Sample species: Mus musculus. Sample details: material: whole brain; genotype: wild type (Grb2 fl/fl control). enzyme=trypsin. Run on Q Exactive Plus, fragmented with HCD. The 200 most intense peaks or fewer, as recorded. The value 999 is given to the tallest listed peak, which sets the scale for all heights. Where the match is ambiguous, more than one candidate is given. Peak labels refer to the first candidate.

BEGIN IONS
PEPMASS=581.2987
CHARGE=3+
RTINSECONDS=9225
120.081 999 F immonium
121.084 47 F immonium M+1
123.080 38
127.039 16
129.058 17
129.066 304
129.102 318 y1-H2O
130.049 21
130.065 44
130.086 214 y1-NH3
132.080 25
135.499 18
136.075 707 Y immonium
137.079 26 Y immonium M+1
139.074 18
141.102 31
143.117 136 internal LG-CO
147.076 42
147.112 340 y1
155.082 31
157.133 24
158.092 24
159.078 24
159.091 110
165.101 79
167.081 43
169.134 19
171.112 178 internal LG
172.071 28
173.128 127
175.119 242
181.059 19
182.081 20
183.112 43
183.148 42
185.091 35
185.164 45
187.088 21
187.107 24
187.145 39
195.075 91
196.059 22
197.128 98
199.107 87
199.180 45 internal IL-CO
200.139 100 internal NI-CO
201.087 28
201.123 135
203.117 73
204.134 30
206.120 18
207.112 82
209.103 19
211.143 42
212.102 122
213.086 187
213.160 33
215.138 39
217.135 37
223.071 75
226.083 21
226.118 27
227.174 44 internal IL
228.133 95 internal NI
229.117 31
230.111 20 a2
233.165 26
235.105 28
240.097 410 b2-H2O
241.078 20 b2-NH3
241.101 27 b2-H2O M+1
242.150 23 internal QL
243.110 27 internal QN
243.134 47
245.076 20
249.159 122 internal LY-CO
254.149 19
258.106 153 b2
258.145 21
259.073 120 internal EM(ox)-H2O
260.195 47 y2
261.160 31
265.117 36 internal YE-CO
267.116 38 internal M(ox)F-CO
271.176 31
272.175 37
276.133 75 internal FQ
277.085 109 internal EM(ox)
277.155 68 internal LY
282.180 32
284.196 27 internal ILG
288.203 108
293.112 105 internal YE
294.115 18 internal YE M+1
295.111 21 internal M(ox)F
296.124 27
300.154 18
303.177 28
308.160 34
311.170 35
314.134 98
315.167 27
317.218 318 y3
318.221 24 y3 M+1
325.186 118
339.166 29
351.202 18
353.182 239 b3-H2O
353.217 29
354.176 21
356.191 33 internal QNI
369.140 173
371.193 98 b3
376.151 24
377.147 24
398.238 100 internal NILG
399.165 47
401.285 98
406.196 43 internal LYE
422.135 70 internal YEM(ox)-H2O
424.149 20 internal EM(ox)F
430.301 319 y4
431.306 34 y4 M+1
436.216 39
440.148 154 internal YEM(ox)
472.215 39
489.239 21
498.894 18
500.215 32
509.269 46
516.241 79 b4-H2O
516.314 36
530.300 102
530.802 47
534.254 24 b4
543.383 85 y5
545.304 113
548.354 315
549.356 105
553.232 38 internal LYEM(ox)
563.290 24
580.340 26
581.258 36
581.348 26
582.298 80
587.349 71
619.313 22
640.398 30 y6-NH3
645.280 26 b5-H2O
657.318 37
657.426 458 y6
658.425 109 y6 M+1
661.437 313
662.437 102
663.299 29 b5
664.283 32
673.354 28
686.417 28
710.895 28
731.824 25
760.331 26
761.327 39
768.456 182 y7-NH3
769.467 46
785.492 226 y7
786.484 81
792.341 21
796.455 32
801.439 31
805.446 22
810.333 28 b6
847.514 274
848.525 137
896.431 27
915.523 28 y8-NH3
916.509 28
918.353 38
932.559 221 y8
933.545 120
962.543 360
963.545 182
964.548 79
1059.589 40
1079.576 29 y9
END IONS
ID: EQLYEM(ox)FQNILGIK (almost certain)
Mods: oxidation on M6
Calculated mass: 1740.8757 Da
Matched intensity: 51%
Backbone bonds with an ion: 12 of 13
From protein: Calcium-dependent secretion activator 1 (Cadps, Q80TJ1)
Position in protein: 269-282
Neutral mass: 1740.874 Da
Order taken from the database: E1-Q2